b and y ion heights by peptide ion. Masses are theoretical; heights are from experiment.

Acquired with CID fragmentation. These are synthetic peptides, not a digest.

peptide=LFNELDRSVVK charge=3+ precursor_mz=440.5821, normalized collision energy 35
(147.113 4) <y1>;(173.128 1) <y3++>;
(246.181 3) <y2>;(261.160 63) <b2>;
(294.695 9) <y5++>;(345.250 1) <y3>;
(352.208 9) <y6++>;(375.203 6) <b3>;
(408.751 19) <y7++>;(432.282 9) <y4>;
(444.732 1) <b7++>;(473.272 25) <y8++>;
(488.248 2) <b8++>;(504.245 5) <b4>;
(530.293 999) <y9++>;(537.783 4) <b9++>;
(587.317 3) <b10++>;(588.383 8) <y5>;
(603.828 232) <y10++>;(617.329 4) <b5>;
(703.410 1) <y6>;(732.356 2) <b6>;
(816.494 2) <y7>;(888.457 1) <b7>;
(945.536 1) <y8>;(975.489 1) <b8>;
(1059.579 1) <y9>;(1074.558 2) <b9>

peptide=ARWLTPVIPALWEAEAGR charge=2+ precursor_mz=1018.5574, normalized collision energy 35
(303.178 57) <y3>;(414.225 33) <b3>;
(432.220 18) <y4>;(503.257 202) <y5>;
(517.811 5) <b9++>;(527.309 53) <b4>;
(550.280 18) <y10++>;(553.329 22) <b10++>;
(628.357 65) <b5>;(632.300 39) <y6>;
(656.356 19) <y12++>;(725.409 35) <b6>;
(755.407 27) <y14++>;(767.432 31) <b13++>;
(802.951 41) <b14++>;(818.379 85) <y7>;
(824.478 112) <b7>;(867.472 35) <b15++>;
(902.991 36) <b16++>;(904.988 53) <y16++>;
(931.463 36) <y8>;(931.502 36) <b17++>;
(937.562 442) <b8>;(983.039 150) <y17++>;
(1002.500 67) <y9>;(1034.615 28) <b9>;
(1099.553 543) <y10>;(1105.652 76) <b10>;
(1212.637 166) <y11>;(1218.736 173) <b11>;
(1311.706 74) <y12>;(1404.815 90) <b12>;
(1408.758 999) <y13>;(1509.806 186) <y14>;
(1533.858 313) <b13>;(1604.895 63) <b14>;
(1622.890 164) <y15>;(1733.937 273) <b15>;
(1804.974 9) <b16>;(1808.969 311) <y16>;
(1861.996 85) <b17>;(1965.070 2) <y17>

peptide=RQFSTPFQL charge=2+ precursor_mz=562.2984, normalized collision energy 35
(260.137 56) <b4++>;(260.160 56) <y2>;
(285.167 15) <b2>;(359.188 24) <b6++>;
(407.229 6) <y3>;(432.235 135) <b3>;
(432.722 135) <b7++>;(496.751 999) <b8++>;
(504.282 437) <y4>;(519.267 53) <b4>;
(605.329 41) <y5>;(620.315 643) <b5>;
(692.361 22) <y6>;(717.368 4) <b6>;
(839.430 11) <y7>;(864.436 154) <b7>;
(992.495 42) <b8>

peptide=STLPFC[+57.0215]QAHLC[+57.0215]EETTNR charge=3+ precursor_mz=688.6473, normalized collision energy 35
(246.132 1) <y4++>;(289.162 1) <y2>;
(302.171 9) <b3>;(375.175 1) <y6++>;
(390.210 2) <y3>;(399.224 1) <b4>;
(455.190 1) <y7++>;(491.257 4) <y4>;
(511.732 4) <y8++>;(521.742 3) <b9++>;
(546.292 2) <b5>;(578.284 1) <b10++>;
(580.262 11) <y9++>;(615.780 12) <y10++>;
(620.300 7) <y5>;(658.300 4) <b11++>;
(679.810 18) <y11++>;(706.323 2) <b6>;
(722.821 1) <b12++>;(749.342 5) <y6>;
(759.825 28) <y12++>;(787.342 1) <b13++>;
(833.359 33) <y13++>;(834.381 7) <b7>;
(837.866 3) <b14++>;(881.885 999) <y14++>;
(888.390 2) <b15++>;(905.419 2) <b8>;
(909.373 5) <y7>;(938.427 110) <y15++>;
(945.411 2) <b16++>;(1022.457 3) <y8>;
(1042.477 1) <b9>;(1155.562 1) <b10>;
(1159.516 1) <y9>;(1230.553 2) <y10>;
(1358.612 1) <y11>;(1444.635 1) <b12>

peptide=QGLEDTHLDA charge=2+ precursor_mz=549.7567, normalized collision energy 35
(186.087 39) <b2>;(205.082 137) <y2>;
(299.171 131) <b3>;(318.166 122) <y3>;
(336.153 13) <y6++>;(391.177 77) <b7++>;
(400.675 41) <y7++>;(428.214 119) <b4>;
(447.719 280) <b8++>;(455.225 222) <y4>;
(457.217 154) <y8++>;(485.727 111) <y9++>;
(505.233 571) <b9++>;(543.241 174) <b5>;
(556.273 444) <y5>;(644.289 35) <b6>;
(671.299 999) <y6>;(781.348 74) <b7>;
(800.342 399) <y7>;(894.432 89) <b8>;
(913.426 98) <y8>;(970.448 62) <y9>

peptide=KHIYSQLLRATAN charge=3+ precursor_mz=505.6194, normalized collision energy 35
(190.126 1) <b3++>;(204.098 31) <y2>;
(266.161 12) <b2>;(271.658 4) <b4++>;
(305.146 9) <y3>;(323.188 18) <y6++>;
(376.183 15) <y4>;(379.203 151) <b6++>;
(379.245 151) <b3>;(379.730 151) <y7++>;
(435.745 203) <b7++>;(443.759 12) <y8++>;
(487.275 34) <y9++>;(492.287 104) <b8++>;
(532.284 69) <y5>;(542.309 39) <b4>;
(568.807 22) <y10++>;(570.338 60) <b9++>;
(605.856 97) <b10++>;(625.349 17) <y11++>;
(629.341 73) <b5>;(645.368 140) <y6>;
(656.380 410) <b11++>;(691.899 999) <b12++>;
(693.878 40) <y12++>;(757.399 49) <b6>;
(758.452 85) <y7>;(870.483 34) <b7>;
(886.510 3) <y8>;(973.543 1) <y9>;
(1136.606 1) <y10>

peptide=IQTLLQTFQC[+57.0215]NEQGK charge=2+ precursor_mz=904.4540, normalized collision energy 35
(332.193 66) <y3>;(343.198 82) <b3>;
(432.187 1) <y7++>;(456.282 129) <b4>;
(461.235 58) <y4>;(505.722 4) <y8++>;
(556.245 11) <y9++>;(569.366 166) <b5>;
(575.278 159) <y5>;(620.275 18) <y10++>;
(676.817 62) <y11++>;(697.424 143) <b6>;
(733.359 17) <y12++>;(735.309 507) <y6>;
(783.883 236) <y13++>;(798.472 118) <b7>;
(847.912 81) <y14++>;(863.368 549) <y7>;
(945.540 135) <b8>;(1010.436 627) <y8>;
(1073.599 145) <b9>;(1111.484 999) <y9>;
(1233.630 78) <b10>;(1239.542 874) <y10>;
(1347.673 58) <b11>;(1352.626 486) <y11>;
(1465.710 153) <y12>;(1476.715 115) <b12>;
(1566.758 255) <y13>;(1604.774 168) <b13>;
(1661.795 41) <b14>

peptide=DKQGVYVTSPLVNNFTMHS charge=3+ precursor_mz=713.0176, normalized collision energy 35
(215.108 5) <b4++>;(238.102 2) <y4++>;
(243.109 81) <y2>;(244.129 50) <b2>;
(264.642 1) <b5++>;(346.174 46) <b6++>;
(368.658 27) <y6++>;(372.188 30) <b3>;
(374.149 96) <y3>;(395.708 18) <b7++>;
(425.679 61) <y7++>;(429.209 13) <b4>;
(446.232 60) <b8++>;(475.197 438) <y4>;
(475.213 438) <y8++>;(489.748 101) <b9++>;
(528.278 243) <b5>;(538.275 65) <b10++>;
(580.282 872) <y10++>;(594.817 359) <b11++>;
(622.265 358) <y5>;(623.798 606) <y11++>;
(644.351 500) <b12++>;(674.322 328) <y12++>;
(691.341 270) <b6>;(701.372 753) <b13++>;
(723.856 38) <y13++>;(736.308 310) <y6>;
(758.394 283) <b14++>;(790.409 427) <b7>;
(805.388 454) <y14++>;(831.928 504) <b15++>;
(850.351 999) <y7>;(854.922 49) <y15++>;
(882.452 177) <b16++>;(883.433 77) <y16++>;
(891.457 354) <b8>;(947.462 156) <y17++>;
(947.972 156) <b17++>;(949.420 401) <y8>;
(978.489 569) <b9>;(1011.509 53) <y18++>;
(1016.501 120) <b18++>;(1062.504 84) <y9>;
(1075.542 8) <b10>;(1159.556 455) <y10>;
(1188.626 111) <b11>;(1246.589 92) <y11>;
(1287.694 82) <b12>;(1347.636 27) <y12>;
(1401.737 5) <b13>

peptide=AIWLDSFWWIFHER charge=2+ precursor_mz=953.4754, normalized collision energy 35
(304.162 71) <y2>;(371.208 121) <b3>;
(441.220 257) <y3>;(484.292 51) <b4>;
(537.269 10) <y7++>;(588.289 969) <y4>;
(599.319 77) <b5>;(654.320 71) <y9++>;
(686.351 62) <b6>;(701.373 448) <y5>;
(711.833 57) <y10++>;(768.375 244) <y11++>;
(801.898 13) <b12++>;(833.419 137) <b7>;
(861.415 999) <y12++>;(866.420 21) <b13++>;
(887.452 868) <y6>;(917.957 97) <y13++>;
(1019.499 162) <b8>;(1073.532 742) <y7>;
(1205.578 188) <b9>;(1220.600 266) <y8>;
(1307.632 595) <y9>;(1318.662 174) <b10>;
(1422.659 503) <y10>;(1465.730 67) <b11>;
(1535.743 165) <y11>;(1602.789 65) <b12>;
(1721.822 36) <y12>;(1731.832 81) <b13>

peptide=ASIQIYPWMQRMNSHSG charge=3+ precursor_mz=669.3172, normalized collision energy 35
(194.085 1) <y4++>;(251.106 2) <y5++>;
(272.160 15) <b3>;(300.130 6) <y3>;
(387.162 7) <y4>;(394.677 4) <y7++>;
(400.219 40) <b4>;(458.706 10) <y8++>;
(501.205 7) <y5>;(513.303 79) <b5>;
(524.227 19) <y9++>;(617.266 515) <y10++>;
(632.246 25) <y6>;(676.366 5) <b6>;
(747.324 999) <y12++>;(753.373 5) <b12++>;
(773.419 5) <b7>;(788.347 8) <y7>;
(803.866 751) <y13++>;(810.395 8) <b13++>;
(867.896 580) <y14++>;(916.405 21) <y8>;
(922.440 17) <b15++>;(924.438 62) <y15++>;
(959.499 12) <b8>;(967.954 8) <y16++>;
(1047.446 13) <y9>;(1090.539 7) <b9>;
(1218.598 1) <b10>;(1233.525 1) <y10>;
(1330.578 2) <y11>;(1374.699 1) <b11>